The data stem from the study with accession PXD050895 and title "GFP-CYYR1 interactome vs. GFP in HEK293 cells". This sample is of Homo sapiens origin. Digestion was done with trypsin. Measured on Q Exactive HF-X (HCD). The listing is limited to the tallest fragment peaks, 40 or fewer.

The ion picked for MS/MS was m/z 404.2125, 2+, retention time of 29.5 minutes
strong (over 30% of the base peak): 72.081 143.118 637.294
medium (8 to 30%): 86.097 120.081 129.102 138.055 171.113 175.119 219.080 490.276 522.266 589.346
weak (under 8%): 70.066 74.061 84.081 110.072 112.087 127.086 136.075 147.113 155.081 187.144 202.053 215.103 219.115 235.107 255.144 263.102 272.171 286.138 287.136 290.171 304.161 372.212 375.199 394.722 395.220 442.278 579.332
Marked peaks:
- y1, 175.119
- y2, 272.171
- y4, 490.276
- y5, 589.346
- b2, 219.080
- y2-NH3, 255.144
- b2-CH4SO, 155.081
- prec-CH4SO++, 372.212
- imm(P), 70.066
- imm(V), 72.081
- imm(R-NH3), 112.087
- imm(F), 120.081
Proposed peptide: AM[Oxidation]VFAPR
How sure: 0.99
Next best: none in contention
Molecular formula: C36H58N10O9S; Calculated monoisotopic mass: 806.4109 Da; Mass error: -0.6 ppm; Intensity explained: 29%; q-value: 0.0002; Protein match: Calmodulin-lysine N-methyltransferase (CAMKMT, Q7Z624); Location: 257-263; Organism: Homo sapiens; Measured neutral mass: 806.410 Da
Likely co-fragmented peptide: AVDFAER [z=2] - b2 171.113, b3 286.138, y2 304.161, y3 375.199, y4 522.266, y5 637.294